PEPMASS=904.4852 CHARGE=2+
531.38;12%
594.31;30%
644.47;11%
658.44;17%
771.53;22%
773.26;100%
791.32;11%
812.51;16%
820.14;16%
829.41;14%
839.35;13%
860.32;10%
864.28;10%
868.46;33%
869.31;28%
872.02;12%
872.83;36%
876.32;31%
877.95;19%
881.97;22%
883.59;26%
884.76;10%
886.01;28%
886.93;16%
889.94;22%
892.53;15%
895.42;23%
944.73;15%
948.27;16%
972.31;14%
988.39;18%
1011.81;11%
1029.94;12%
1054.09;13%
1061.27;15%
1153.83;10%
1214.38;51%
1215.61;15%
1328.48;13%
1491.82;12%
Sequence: (tmt)-SYNPEQIMLSAAVR (confidence 90%)
PTMs: a TMT 6/10/11-plex tag on the N-terminus
Formula: C76[13C]4H131N20[15N]O24S
Calculated mass: 1806.9501 Da
From protein: Glycerophosphodiester phosphodiesterase domain-containing protein 5 (GDPD5, Q8WTR4)
Location: 527-540
Species: Homo sapiens
Measured neutral mass: 1806.956 Da
Residues the ladder does not order: P4-E5, M8-R14
Annotated peaks: 594.31: b3, 820.14: b5, 860.32: y8, 895.42: prec-H2O++, 948.27: b6, 988.39: y9, 1061.27: b7, 1214.38: y11, 1328.48: y12, 1491.82: y13

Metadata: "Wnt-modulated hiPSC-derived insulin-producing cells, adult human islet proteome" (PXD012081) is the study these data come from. The sample under study is from Homo sapiens. Experimental condition: run type: fraction series; material: hiPSC-derived pancreatic endocrine cells and adult pancreatic islets (mixed in TMT pool); extract: basic pH reversed-phase peptide fraction. Digestion protease: trypsin. Spectra were acquired by CID fragmentation; the instrument was Orbitrap Fusion. The fragment scans are low resolution (about ±0.5 m/z).